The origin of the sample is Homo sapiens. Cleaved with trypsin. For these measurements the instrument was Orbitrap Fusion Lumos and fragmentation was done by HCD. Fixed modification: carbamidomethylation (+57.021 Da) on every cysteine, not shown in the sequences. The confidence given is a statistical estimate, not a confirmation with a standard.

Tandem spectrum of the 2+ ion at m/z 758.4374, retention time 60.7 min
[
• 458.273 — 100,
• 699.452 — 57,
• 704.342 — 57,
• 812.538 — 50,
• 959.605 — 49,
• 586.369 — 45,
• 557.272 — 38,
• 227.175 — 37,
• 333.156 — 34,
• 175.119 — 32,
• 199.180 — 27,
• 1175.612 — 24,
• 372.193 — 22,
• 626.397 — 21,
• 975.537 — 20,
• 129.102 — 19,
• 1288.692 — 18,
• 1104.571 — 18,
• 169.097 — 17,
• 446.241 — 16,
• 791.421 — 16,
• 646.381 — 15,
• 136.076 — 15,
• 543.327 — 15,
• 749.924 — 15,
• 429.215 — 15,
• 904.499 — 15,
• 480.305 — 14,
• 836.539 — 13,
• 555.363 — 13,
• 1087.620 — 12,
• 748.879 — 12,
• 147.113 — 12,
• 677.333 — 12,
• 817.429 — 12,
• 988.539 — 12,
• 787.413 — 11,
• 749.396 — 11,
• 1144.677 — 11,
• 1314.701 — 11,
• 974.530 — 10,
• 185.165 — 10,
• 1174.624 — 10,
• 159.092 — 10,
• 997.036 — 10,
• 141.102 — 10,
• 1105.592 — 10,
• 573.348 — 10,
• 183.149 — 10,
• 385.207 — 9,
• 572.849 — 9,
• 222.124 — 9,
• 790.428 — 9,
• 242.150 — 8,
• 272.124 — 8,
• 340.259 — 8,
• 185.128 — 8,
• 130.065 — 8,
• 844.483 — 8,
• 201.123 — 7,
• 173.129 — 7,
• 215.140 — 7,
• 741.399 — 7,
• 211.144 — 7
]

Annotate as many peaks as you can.
y1 at 175.119, int LL-28 at 199.180, int LL at 227.175, int FGQ at 333.156, b3 at 372.193, b4 at 429.215, int LFGQ at 446.241, y4 at 458.273, y8^2+ at 480.305, b5 at 557.272, y10^2+ at 572.849, y10^2+ 13C at 573.348, y5 at 586.369, y11^2+ at 646.381, y6 at 699.452, b6 at 704.342, precursor-17^2+ at 749.924, y7 at 812.538, b7 at 817.429, y8 at 959.605, y10 at 1144.677

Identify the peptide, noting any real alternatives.
(-17.03)-QLFGQFLLKPVSR
Assignment confidence: 0.99

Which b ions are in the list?
b3, b4, b5, b6 and b7.

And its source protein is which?
Junctional cadherin 5-associated protein (JCAD, Q9P266), residues 814 to 826.